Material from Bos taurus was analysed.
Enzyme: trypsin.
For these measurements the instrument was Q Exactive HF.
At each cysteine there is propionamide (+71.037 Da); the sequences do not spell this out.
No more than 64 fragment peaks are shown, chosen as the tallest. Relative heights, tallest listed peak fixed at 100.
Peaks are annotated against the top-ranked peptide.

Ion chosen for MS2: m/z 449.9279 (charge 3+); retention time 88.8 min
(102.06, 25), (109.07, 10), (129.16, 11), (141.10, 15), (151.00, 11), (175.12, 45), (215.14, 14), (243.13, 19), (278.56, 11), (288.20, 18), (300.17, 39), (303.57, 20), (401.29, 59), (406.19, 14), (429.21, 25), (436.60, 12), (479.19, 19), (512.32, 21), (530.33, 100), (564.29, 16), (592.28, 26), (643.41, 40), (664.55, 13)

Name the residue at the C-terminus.
R, that is, arginine.

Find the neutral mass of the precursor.
1346.762 Da; that is (m/z − 1.00728) times 3.

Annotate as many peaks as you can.
m/z 175.12: y1
m/z 288.20: y2
m/z 401.29: y3
m/z 530.33: y4
m/z 643.41: y5
m/z 300.17: b2
m/z 429.21: b3
m/z 592.28: b4
m/z 512.32: y4-H2O
m/z 564.29: a4
m/z 215.14: int LE-CO
m/z 243.13: int LE
m/z 479.19: int WEY
m/z 102.06: Imm-E

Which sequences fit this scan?
LWEYLLELLR
Probability: 99%

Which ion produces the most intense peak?
At m/z 530.33: y4, corresponding to the last 4 residues (ELLR), charge 1+.

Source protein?
Spectrin beta chain (SPTBN1, A0A3Q1MXU7), residues 509 to 518.

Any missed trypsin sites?
It has none.